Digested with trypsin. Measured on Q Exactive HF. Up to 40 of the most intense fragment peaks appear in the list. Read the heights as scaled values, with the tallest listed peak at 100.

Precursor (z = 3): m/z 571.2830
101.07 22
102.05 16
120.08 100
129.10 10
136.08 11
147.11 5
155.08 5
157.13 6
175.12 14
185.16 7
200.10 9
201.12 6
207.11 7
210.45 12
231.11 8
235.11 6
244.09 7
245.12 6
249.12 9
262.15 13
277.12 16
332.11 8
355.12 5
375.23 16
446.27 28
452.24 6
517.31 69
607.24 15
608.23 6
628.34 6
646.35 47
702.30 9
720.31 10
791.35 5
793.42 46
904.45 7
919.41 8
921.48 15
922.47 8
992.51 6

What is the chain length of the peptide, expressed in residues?
Length: 15 residues.

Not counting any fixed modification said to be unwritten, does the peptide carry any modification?
Modifications to report: none.

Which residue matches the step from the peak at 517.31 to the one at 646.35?
Peak-to-peak difference 129.04; matches glutamate (E), residue mass 129.04.

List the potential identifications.
FSEDQLAQFEAAISR 0.99

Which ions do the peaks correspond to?
101.07 [imm(Q)], 102.05 [imm(E)], 120.08 [imm(F)], 175.12 [y1], 200.10 [internal-AQ], 201.12 [internal-IS], 207.11 [a2], 235.11 [b2], 244.09 [internal-DQ], 245.12 [y2-NH3], 249.12 [internal-FE-CO], 262.15 [y2], 277.12 [internal-FE], 332.11 [internal-SED], 375.23 [y3], 446.27 [y4], 452.24 [y8-H2O++], 517.31 [y5], 607.24 [b5], 628.34 [y6-H2O], 646.35 [y6], 702.30 [b6-H2O], 720.31 [b6], 791.35 [b7], 793.42 [y7], 904.45 [y8-NH3], 919.41 [b8], 921.48 [y8], 992.51 [y9]

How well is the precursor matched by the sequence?
Calculated m/z 571.2810 implies an error of +3.4 ppm.

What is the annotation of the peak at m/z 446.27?
Assignment for m/z 446.27: y4, i.e. the last 4 residues (AISR), charge 1+.

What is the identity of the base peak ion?
m/z 120.08, ion imm(F), the immonium ion of phenylalanine.